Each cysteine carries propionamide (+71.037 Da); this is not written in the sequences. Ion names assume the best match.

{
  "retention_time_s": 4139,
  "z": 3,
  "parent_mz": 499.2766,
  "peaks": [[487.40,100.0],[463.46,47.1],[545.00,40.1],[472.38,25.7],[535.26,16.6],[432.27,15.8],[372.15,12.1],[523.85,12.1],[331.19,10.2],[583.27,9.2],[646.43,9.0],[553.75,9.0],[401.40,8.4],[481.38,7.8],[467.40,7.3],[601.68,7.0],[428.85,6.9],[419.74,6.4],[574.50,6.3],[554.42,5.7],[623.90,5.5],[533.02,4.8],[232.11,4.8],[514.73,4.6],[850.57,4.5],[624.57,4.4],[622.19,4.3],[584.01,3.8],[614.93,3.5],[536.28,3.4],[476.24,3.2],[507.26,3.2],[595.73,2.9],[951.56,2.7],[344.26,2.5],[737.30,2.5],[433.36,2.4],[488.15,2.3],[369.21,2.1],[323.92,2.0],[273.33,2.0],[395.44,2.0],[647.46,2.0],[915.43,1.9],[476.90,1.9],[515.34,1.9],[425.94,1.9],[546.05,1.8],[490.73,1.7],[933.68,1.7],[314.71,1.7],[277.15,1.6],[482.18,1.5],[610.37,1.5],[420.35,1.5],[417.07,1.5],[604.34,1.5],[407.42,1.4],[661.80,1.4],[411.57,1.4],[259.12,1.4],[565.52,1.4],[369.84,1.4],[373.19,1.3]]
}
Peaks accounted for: 232.11 (y2); 273.33 (y5 2+); 323.92 (y6 2+); 331.19 (y3); 369.21 (b6 2+); 372.15 (b3-H2O); 373.19 (b3-H2O M+1); 428.85 (y8 2+); 432.27 (y4); 433.36 (y4 M+1); 463.46 (y9-H2O 2+); 472.38 (y9 2+); 476.24 (b8 2+); 523.85 (b9-H2O 2+); 533.02 (b9 2+); 535.26 (b4-H2O); 536.28 (b4-H2O M+1); 545.00 (y10-H2O 2+ or y5); 553.75 (y10 2+); 583.27 (b10 2+); 623.90 (b11-H2O 2+); 646.43 (y6); 647.46 (y6 M+1); 737.30 (b6); 850.57 (b7); 951.56 (b8)
Assignment: EFLYSPLTLTVGR 0.99
Theoretical neutral mass: 1494.8082 Da
Precursor mass error: -0.2 ppm
Share of listed intensity explained: 55%
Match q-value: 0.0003
Precursor neutral mass: 1494.808 Da

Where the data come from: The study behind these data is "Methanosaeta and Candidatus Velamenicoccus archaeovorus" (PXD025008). The sample: run type: fraction series; organism: Methanosaeta and Candidatus Velamenicoccus archaeovorus (enrichment culture); material: cells; medium: methanogenic medium with limonene as carbon source; extract: 10 000 S pellet (10kS cells); fraction: gel slice 10. For digestion, trypsin was used. Instrument: LTQ Orbitrap Velos; fragmentation: CID. Fragments were measured at unit resolution, so match them within 0.5 m/z.